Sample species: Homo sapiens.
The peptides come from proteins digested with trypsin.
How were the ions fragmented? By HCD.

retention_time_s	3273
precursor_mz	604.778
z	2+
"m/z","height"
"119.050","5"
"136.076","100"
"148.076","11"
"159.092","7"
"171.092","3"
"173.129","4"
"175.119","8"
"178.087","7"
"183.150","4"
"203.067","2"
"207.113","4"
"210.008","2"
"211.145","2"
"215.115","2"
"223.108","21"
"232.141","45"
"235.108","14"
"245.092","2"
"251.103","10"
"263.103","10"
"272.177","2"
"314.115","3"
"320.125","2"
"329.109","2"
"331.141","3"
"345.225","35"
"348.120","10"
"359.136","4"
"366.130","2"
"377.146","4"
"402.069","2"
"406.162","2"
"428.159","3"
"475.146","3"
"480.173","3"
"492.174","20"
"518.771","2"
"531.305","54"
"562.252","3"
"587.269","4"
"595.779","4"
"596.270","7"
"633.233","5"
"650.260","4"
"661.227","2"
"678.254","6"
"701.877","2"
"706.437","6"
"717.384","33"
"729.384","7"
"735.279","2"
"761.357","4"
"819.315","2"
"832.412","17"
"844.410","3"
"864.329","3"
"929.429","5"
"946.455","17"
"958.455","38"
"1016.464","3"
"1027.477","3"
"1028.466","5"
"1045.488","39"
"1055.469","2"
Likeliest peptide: FN[+0.9840]NDWWIGR
Match confidence: confident
Formula: C57H73N15O15 | Calculated monoisotopic mass: 1207.5411 Da | Residues the ladder does not order: F1-N2
Peak labels: immonium W 159.092, y1 175.119, y2-NH3 215.115, y2 232.141, a2 235.108, b2-H2O 245.092, b2 263.103, y3 345.225, b3-H2O 359.136, b3 377.146, b4-NH3 475.146, b4 492.174, y4 531.305, precursor-H2O²⁺ 595.779, precursor-NH3²⁺ 596.270, a5 650.260, b5-NH3 661.227, b5 678.254, y5 717.384, y6 832.412, b6 864.329, y7-NH3 929.429, y7 946.455